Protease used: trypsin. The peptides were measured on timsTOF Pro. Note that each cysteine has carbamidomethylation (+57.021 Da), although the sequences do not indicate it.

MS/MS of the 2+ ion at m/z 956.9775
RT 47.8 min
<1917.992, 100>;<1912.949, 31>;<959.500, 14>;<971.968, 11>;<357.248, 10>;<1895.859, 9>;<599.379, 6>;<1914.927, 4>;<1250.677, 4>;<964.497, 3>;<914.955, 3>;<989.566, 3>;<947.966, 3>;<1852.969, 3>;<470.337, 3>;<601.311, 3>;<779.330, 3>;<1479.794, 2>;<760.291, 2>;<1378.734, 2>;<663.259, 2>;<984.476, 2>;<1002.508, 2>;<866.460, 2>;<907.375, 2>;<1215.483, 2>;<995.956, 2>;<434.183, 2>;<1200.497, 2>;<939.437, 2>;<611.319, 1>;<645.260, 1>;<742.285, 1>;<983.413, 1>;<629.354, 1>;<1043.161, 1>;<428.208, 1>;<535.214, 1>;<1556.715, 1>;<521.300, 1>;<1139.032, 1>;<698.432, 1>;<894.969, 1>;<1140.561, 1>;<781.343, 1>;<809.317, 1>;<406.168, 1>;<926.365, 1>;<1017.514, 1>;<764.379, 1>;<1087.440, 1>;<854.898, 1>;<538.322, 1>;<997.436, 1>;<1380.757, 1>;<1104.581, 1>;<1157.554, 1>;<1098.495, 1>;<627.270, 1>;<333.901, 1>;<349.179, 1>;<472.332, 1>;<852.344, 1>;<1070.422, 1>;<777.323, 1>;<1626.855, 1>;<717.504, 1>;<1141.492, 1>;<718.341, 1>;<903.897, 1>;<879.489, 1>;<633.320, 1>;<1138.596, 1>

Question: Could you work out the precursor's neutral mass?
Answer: The expression (m/z − 1.00728) × 2 evaluates to 1911.940 Da.

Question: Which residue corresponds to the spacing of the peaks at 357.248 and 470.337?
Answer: The spacing of 113.089 matches leucine or isoleucine (L/I), whose residue mass is 113.084.

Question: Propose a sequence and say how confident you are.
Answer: GNDFTQNFYQVEIPLK, probability 0.99

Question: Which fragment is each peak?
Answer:
| m/z | ion |
|---|---|
| 357.25 | y3 |
| 470.34 | y4 |
| 599.38 | y5 |
| 698.43 | y6 |
| 989.57 | y8 |
| 1250.68 | y10 |
| 1378.73 | y11 |
| 1479.79 | y12 |
| 1626.86 | y13 |
| 535.21 | b5 |
| 777.32 | b7 |
| 1087.44 | b9 |
| 1215.48 | b10 |
| 1556.72 | b13 |
| 645.26 | b6-H2O |
| 760.29 | b7-NH3 |
| 907.38 | b8-NH3 |
| 1070.42 | b9-NH3 |
| 947.97 | precursor-H2O 2+ |
| 1912.95 | precursor |

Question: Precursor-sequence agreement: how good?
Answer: The error is +2.0 ppm relative to the theoretical m/z of 956.9756.

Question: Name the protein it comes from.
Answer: Cell surface protein SprA (BKM63_09260, A0A1J7BT01), residues 1386 to 1401 (not unique: other genes encoding it, 1).

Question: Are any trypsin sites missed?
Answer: No.

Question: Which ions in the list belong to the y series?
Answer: y3, y4, y5, y6, y8, y10, y11, y12 and y13.